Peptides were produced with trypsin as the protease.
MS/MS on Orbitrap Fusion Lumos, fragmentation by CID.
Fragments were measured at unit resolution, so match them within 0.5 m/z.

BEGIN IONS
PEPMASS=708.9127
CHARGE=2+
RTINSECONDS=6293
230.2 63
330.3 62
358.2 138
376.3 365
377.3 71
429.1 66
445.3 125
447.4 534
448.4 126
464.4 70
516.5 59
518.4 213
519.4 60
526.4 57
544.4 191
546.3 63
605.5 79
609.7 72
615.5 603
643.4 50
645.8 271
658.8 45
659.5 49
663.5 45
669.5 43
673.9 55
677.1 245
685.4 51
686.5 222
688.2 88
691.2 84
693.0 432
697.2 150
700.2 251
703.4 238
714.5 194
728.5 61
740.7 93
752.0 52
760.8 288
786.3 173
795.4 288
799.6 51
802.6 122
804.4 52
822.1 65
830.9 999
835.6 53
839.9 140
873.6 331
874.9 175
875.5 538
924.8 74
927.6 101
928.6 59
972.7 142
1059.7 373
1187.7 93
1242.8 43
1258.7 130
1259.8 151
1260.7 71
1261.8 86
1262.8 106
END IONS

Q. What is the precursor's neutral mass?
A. 1415.811 Da; that is (m/z − 1.00728) times 2.

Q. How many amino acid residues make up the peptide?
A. 11 residues.

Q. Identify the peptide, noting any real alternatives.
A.
  [+229.1629]-QSVAVPLGNFR | almost certain

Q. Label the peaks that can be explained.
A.
| m/z | ion |
|---|---|
| 615.5 | b4 |
| 1059.7 | y10 |
| 873.6 | y8 |
| 700.2 | precursor-H2O 2+ |
| 703.4 | y6 |
| 686.5 | y6-NH3 |
| 714.5 | b5 |
| 544.4 | b3 |
| 972.7 | y9 |
| 358.2 | b1 |
| 445.3 | b2 |
| 802.6 | y7 |
| 924.8 | b7 |
| 330.3 | a1 |
| 516.5 | a3 |
| 526.4 | b3-H2O |
| 685.4 | y6-H2O |
| 1242.8 | b10 |

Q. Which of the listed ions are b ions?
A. b1, b2, b3, b4, b5, b7 and b10.

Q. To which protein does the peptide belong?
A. Intermembrane lipid transfer protein VPS13B (VPS13B, Q7Z7G8), residues 3213 to 3223.

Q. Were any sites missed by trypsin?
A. No, none.

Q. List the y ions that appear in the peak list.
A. y6, y7, y8, y9 and y10.